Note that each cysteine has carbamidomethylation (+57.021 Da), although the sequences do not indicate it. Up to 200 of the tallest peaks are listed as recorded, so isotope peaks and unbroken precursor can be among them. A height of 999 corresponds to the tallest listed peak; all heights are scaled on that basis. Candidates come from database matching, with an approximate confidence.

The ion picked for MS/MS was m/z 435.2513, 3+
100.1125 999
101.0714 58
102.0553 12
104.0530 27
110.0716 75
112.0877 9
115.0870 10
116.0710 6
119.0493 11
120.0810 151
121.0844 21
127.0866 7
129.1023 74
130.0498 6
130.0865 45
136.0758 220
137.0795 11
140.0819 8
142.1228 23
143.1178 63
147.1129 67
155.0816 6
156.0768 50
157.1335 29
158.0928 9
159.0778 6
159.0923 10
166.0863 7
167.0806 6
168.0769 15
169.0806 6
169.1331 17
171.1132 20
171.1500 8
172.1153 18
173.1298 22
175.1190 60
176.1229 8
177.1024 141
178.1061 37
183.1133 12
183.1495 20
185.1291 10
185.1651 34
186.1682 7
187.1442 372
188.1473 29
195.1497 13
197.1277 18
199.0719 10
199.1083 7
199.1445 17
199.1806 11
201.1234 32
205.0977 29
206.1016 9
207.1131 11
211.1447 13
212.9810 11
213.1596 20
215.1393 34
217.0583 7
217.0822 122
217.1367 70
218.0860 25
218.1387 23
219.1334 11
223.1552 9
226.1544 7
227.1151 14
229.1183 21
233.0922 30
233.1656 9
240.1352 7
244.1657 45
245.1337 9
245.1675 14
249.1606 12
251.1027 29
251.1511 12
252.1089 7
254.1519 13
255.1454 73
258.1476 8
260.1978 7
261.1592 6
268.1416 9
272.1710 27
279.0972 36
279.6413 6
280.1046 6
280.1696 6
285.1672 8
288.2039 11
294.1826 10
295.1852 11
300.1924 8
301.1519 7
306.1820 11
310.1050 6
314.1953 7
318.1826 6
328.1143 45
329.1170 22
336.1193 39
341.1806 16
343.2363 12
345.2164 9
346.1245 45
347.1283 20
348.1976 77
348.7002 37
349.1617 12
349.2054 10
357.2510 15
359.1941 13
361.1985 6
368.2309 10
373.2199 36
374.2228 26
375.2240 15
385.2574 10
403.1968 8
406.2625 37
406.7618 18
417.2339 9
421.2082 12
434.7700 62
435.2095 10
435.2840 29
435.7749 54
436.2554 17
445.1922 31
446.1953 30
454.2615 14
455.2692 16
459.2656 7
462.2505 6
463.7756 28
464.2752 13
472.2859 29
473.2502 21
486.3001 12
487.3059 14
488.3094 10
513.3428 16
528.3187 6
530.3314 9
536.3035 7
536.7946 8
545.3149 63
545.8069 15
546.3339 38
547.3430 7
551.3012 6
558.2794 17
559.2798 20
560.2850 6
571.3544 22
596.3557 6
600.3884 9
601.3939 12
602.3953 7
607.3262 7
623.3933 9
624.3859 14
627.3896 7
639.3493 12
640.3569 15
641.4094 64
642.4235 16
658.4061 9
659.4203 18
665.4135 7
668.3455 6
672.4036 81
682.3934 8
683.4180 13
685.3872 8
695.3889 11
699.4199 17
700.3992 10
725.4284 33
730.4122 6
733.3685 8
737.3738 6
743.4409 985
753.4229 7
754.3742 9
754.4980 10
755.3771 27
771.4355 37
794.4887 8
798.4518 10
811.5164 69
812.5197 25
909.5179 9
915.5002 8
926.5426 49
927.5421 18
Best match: TIYDGIQRPLK, probability 95%
Modifications: none
Molecular formula: C59H98N16O17
Error: +1.9 ppm
Share of listed intensity explained: 20%
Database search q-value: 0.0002
Protein: V-type proton ATPase catalytic subunit A (VMA1, P17255)
Protein's organism: Saccharomyces cerevisiae
Neutral mass: 1302.732 Da
Termini: one end was not made by the enzyme
Order not fixed by the main ion series: T1-I2, Q7-R8
Marked peaks: 101.07 [imm. Q], 112.09 [imm. R-NH3], 129.10 [y1-H2O+], 130.09 [y1-NH3+], 136.08 [imm. Y], 137.08 [imm. Y iso1], 147.11 [y1+], 187.14 [a2+], 188.15 [a2+ iso1], 197.13 [b2-H2O+], 215.14 [b2+], 260.20 [y2+], 336.12 [YDG internal], 357.25 [y3+], 406.26 [y7++], 406.76 [y7++ iso1], 463.78 [y8++], 464.28 [y8++ iso1], 536.30 [y9-H2O++], 536.79 [y9-NH3++], 624.39 [y5-NH3+], 641.41 [y5+], 754.50 [y6+], 794.49 [y7-NH3+], 811.52 [y7+], 812.52 [y7+ iso1], 909.52 [y8-NH3+], 926.54 [y8+], 927.54 [y8+ iso1]

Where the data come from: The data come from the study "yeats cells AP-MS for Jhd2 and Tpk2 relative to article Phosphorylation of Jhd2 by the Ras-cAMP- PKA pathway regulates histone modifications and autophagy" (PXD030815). Biological source: Saccharomyces cerevisiae. Sample conditions: material: affinity-purified protein complexes from cell lysate; medium: YPD rich medium; time: grown to OD600 1.0; extract: anti-FLAG or IgG bead affinity purification, on-bead trypsin digest. The proteins had been digested by trypsin. Recorded with HCD fragmentation (instrument: Q Exactive HF).